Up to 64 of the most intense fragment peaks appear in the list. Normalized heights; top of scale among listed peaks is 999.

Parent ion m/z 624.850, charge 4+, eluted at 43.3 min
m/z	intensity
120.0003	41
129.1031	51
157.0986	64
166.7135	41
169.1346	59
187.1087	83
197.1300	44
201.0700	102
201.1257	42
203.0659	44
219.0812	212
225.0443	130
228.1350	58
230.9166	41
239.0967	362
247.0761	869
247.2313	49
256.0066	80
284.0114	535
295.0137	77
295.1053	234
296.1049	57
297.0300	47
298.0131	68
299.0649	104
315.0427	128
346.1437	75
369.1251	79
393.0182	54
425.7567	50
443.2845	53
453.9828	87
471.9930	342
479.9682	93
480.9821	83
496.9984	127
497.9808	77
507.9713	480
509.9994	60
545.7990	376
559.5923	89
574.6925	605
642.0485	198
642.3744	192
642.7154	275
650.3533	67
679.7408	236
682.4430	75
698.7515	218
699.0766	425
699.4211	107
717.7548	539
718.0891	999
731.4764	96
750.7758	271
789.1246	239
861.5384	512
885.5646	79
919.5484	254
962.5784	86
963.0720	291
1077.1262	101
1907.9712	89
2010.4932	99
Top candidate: MDVGGLSDPYVKVHLLQGGKKVR
Posterior probability: 0.90
PTMs: none; Molecular formula: C111H186N32O31S; Intensity explained: 45%; Backbone bonds with an ion: 9 of 22; Protein: Synaptotagmin-5 (SYT5, O00445); Measured neutral mass: 2495.371 Da
Fragment matches: 219.0812 is a2, 228.1350 is int GGL, 247.0761 is b2, 346.1437 is b3, 443.2845 is y8 2+, 574.6925 is y15 3+, 642.0485 is y17 3+, 679.7408 is y18 3+, 698.7515 is y19 3+, 717.7548 is y20 3+, 718.0891 is y20 3+ iso1, 731.4764 is y13 2+, 750.7758 is y21 3+, 789.1246 is y22 3+, 861.5384 is y15 2+, 885.5646 is y8, 962.5784 is y17 2+

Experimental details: Species of origin: Homo sapiens. The digesting enzyme was trypsin. Dissociation method: HCD.